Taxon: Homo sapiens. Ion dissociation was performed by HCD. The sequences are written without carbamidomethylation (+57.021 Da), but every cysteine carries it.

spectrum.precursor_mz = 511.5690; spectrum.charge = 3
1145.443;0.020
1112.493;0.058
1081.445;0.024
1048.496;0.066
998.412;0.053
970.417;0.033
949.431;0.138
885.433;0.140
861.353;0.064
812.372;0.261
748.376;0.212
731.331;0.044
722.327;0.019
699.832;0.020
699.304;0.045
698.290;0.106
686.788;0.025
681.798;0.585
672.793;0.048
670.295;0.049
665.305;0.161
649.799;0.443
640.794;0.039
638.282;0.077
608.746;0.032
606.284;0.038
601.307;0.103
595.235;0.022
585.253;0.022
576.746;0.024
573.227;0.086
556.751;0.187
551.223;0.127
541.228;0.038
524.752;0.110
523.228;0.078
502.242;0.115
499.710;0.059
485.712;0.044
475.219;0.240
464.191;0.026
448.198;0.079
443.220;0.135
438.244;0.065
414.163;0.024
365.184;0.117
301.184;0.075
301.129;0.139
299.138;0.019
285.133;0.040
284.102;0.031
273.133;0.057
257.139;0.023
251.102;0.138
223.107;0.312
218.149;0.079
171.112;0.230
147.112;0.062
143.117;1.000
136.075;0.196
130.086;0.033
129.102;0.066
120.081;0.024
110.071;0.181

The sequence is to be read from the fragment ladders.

The precursor has m/z 511.5690 and charge 3+, which gives a neutral mass of 1531.685 Da.

Stepping through the y ions from the C-terminus, beginning from water plus a proton (19.018):
y1 147.112: +128.094 = K
y2 218.149: +71.037 = A
y3 365.184: +147.035 = M(+15.99)
y4 502.242: +137.058 = H
y5 665.305: +163.063 = Y
y6 812.372: +147.067 = F
y7 949.431: +137.059 = H
y8 1112.493: +163.062 = Y
From the last y ion to the whole peptide (MH+): 420.20 = a gap, not read here

So far the sequence reads <gap 420.20>YHFYHM(ox)AK, with masses in place of the unread parts.

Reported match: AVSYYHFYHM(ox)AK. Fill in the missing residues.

420.20 = AVSY (calculated 420.201)
The whole peptide comes to 1531.692 Da, against 1531.685 measured.

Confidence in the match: 99%
Fragment ions: immonium H 110.07 | immonium F 120.08 | y1-H2O 129.10 | y1-NH3 130.09 | immonium Y 136.08 | a2 143.12 | y1 147.11 | b2 171.11 | y2 218.15 | internal-SY-CO 223.11 | internal-SY 251.10 | internal-HF-CO 257.14 | internal-YH-CO 273.13 | internal-HF 285.13 | internal-YH 301.13 | y3-CH4SO 301.18 | y3 365.18 | internal-SYY 414.16 | y4-CH4SO 438.24 | y7-CH4SO++ 443.22 | internal-YHF 448.20 | internal-YYH 464.19 | y7++ 475.22 | y4 502.24 | y8-CH4SO++ 524.75 | internal-SYYH 551.22 | y8++ 556.75 | internal-HFYH 585.25 | internal-FYHM(ox) 595.24 | y5-CH4SO 601.31 | y9-CH4SO++ 606.28 | y9++ 638.28 | y10-CH4SO++ 649.80 | y5 665.31 | y10-H2O++ 672.79 | y10++ 681.80 | y11-H2O++ 722.33 | y11++ 731.33 | y6-CH4SO 748.38 | y6 812.37 | y7-CH4SO 885.43 | y7 949.43 | y8-CH4SO 1048.50 | y8 1112.49